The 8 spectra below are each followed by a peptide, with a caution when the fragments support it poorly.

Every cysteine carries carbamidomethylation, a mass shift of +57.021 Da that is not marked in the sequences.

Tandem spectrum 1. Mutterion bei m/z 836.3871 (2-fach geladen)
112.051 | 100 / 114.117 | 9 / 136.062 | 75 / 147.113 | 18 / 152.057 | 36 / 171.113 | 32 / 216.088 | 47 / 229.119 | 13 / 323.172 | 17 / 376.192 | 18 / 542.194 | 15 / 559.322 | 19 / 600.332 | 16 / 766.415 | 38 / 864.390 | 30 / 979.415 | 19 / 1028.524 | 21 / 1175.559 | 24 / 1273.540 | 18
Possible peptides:
1. VAVEFFDPS[+79.9663]PEVQK 0.99
Measured neutral mass: 1670.760 Da; Order not shown by the fragments: V1-A2, V3-E4, P8-S9, P10-Q13
Explained peaks: 766.415 is y7-H3PO4, 171.113 is b2, 864.390 is y7, 1175.559 is y10-H3PO4, 1028.524 is y9-H3PO4, 979.415 is y8, 1273.540 is y10, 147.113 is y1, 600.332 is y5

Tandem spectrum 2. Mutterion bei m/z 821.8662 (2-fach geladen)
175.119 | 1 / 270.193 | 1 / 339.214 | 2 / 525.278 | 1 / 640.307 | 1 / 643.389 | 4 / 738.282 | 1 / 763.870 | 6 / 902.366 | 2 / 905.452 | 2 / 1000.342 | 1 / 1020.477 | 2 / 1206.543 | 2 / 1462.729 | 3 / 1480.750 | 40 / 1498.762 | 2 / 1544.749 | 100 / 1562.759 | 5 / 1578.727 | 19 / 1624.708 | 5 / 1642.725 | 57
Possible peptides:
1. RIS[+79.9663]ADDM[+15.9949]DQVLQR 0.90
Measured neutral mass: 1641.718 Da; Order not shown by the fragments: R1-I2, A4-D5, M7-D8, Q9-Q12
Explained peaks: 1642.725 is precursor, 643.389 is y5, 905.452 is y7, 1020.477 is y8, 339.214 is b3-H3PO4, 1206.543 is y10, 902.366 is b8-H3PO4, 640.307 is b6-H3PO4, 270.193 is b2, 738.282 is b6, 1000.342 is b8, 525.278 is b5-H3PO4, 175.119 is y1

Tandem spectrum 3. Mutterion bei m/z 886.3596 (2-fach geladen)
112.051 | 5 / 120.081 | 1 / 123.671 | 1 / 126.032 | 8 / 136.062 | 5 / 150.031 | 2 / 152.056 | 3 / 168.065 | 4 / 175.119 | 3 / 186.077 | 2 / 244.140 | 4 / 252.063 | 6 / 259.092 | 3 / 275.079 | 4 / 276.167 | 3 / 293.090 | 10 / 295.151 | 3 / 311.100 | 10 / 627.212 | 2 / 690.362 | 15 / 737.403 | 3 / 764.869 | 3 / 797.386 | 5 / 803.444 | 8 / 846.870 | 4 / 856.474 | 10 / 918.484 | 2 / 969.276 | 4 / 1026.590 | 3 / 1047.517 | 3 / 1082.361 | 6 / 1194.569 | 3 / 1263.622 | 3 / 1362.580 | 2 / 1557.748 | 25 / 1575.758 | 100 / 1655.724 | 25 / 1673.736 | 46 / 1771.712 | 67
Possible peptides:
1. RSS[+79.9663]S[+79.9663]FEDIPSMVTR 0.75
2. RS[+79.9663]SS[+79.9663]FEDIPSMVTR 0.05
Measured neutral mass: 1770.705 Da
Explained peaks, taking the likeliest candidate: 1771.712 is precursor, 690.362 is y6, 803.444 is y7, 1082.361 is b8, 969.276 is b7, 244.140 is b2, 276.167 is y2, 1047.517 is y9, 175.119 is y1, 1194.569 is y10, 918.484 is y8, 120.081 is imm F

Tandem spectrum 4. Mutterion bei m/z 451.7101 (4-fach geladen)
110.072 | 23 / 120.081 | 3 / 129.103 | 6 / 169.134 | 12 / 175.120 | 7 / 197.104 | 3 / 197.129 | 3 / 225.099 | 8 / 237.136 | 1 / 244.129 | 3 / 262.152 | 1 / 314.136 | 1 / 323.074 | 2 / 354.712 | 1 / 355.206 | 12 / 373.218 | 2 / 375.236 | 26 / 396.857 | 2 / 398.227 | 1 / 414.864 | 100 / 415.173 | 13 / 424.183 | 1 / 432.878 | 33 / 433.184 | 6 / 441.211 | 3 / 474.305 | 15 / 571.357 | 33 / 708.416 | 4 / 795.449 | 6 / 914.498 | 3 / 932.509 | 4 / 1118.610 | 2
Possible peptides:
1. KDS[+79.9663]QM[+15.9949]SVHSHPVLSR 0.85
2. KDSQM[+15.9949]S[+79.9663]VHSHPVLSR 0.10
Measured neutral mass: 1802.811 Da; Order not shown by the fragments: K1-D2, S3-M5, S6-V7
Explained peaks, taking the likeliest candidate: 571.357 is y5, 375.236 is y3, 110.072 is imm H, 474.305 is y4, 175.120 is y1, 795.449 is y7, 708.416 is y6, 932.509 is y8, 914.498 is y8-H2O, 441.211 is b4-H3PO4, 244.129 is b2, 1118.610 is y10, 354.712 is y6++, 398.227 is y7++, 262.152 is y2

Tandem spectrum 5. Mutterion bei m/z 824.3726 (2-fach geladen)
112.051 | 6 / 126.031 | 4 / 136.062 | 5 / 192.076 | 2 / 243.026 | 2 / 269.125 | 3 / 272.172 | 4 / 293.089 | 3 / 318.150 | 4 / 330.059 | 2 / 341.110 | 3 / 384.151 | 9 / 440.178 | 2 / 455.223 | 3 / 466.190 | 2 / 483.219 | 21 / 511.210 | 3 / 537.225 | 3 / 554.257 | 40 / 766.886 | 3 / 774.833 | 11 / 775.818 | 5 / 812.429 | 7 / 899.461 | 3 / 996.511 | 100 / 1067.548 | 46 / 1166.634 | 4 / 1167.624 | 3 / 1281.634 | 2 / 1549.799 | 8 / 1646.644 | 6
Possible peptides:
1. AS[+79.9663]QDVAPSPAEATAPR 0.90
Measured neutral mass: 1646.731 Da; Order not shown by the fragments: A1-Q3, P9-A14, P15-R16
Explained peaks: 996.511 is y10, 1067.548 is y11, 554.257 is b6-H3PO4, 483.219 is b5-H3PO4, 384.151 is b4-H3PO4, 812.429 is y8, 272.172 is y2, 1166.634 is y12, 269.125 is b3-H3PO4, 899.461 is y9, 1281.634 is y13

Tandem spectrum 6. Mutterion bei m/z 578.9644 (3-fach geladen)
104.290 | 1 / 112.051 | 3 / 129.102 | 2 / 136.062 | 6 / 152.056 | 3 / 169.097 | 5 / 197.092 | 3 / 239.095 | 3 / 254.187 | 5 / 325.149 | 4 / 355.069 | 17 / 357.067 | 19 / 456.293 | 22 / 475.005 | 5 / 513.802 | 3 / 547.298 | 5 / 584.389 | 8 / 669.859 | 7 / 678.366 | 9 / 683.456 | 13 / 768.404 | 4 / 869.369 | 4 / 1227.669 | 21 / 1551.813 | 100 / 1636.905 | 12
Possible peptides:
1. IS[+79.9663]VQSDDNIVKPALR 0.90
Measured neutral mass: 1733.871 Da; Order not shown by the fragments: I1-V3, S5-I9, P12-R15
Explained peaks: 456.293 is y4, 1227.669 is y11, 683.456 is y6, 678.366 is y12++, 584.389 is y5, 669.859 is y12-NH3++

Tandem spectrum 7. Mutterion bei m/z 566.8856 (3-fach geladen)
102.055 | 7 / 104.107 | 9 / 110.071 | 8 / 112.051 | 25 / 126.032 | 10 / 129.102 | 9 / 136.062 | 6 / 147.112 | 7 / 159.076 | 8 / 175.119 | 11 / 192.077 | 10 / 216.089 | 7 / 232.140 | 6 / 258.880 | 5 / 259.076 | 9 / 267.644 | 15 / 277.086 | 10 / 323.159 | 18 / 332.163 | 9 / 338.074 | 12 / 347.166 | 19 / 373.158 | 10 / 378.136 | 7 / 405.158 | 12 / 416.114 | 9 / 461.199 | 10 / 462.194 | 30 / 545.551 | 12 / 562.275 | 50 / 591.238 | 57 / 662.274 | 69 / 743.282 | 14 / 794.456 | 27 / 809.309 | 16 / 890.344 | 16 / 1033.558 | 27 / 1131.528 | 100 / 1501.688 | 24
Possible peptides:
1. HQNS[+79.9663]ITEM[+15.9949]AEDGDR 0.98
Measured neutral mass: 1697.635 Da; Order not shown by the fragments: H1-E7, G12-D13
Explained peaks: 662.274 is y6, 591.238 is y5, 562.275 is b5-H3PO4, 462.194 is y4, 347.166 is y3, 890.344 is b7, 809.309 is y7, 743.282 is b6-H2O, 405.158 is y7++, 545.551 is precursor-CH4SO+++, 175.119 is y1, 277.086 is int. EM[+15.9949], 373.158 is y7-CH4SO++, 332.163 is b6-H3PO4++, 259.076 is int. EM[+15.9949]-H2O, 110.071 is imm H, 102.055 is imm E

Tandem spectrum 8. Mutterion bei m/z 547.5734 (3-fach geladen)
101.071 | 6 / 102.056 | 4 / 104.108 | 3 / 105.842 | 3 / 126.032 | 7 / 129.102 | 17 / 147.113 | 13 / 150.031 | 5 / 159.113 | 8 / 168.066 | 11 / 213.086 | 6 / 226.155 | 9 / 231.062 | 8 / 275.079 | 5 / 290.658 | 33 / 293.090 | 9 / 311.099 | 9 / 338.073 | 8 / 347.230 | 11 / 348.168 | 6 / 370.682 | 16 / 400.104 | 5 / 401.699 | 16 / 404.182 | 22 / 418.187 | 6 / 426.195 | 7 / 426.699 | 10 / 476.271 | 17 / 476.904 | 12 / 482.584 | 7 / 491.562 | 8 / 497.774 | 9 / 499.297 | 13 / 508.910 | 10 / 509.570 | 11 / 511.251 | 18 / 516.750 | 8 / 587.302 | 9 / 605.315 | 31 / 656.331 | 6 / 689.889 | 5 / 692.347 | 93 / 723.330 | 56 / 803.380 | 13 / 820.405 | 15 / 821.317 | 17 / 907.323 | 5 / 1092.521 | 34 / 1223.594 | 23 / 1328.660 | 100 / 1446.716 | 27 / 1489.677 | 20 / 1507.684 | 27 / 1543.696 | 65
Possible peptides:
1. KPSES[+79.9663]PDQSEESIK 0.75
2. KPS[+79.9663]ESPDQSEESIK 0.25
Measured neutral mass: 1639.698 Da
Explained peaks, taking the likeliest candidate: 692.347 is y6, 723.330 is b7-H3PO4, 605.315 is y5, 511.251 is b5-H3PO4, 129.102 is y1-H2O, 476.271 is y4, 401.699 is y7-H2O++, 820.405 is y7, 147.113 is y1, 803.380 is y7-NH3, 347.230 is y3, 226.155 is b2, 587.302 is y5-H2O, 516.750 is y9++, 426.195 is b8-H3PO4++, 101.071 is imm Q, 102.056 is imm E

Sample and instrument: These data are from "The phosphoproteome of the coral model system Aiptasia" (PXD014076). organism=Exaiptasia diaphana. The peptides result from digestion with trypsin. Where isotope peaks gave a fragment's charge, it was converted to its singly charged m/z.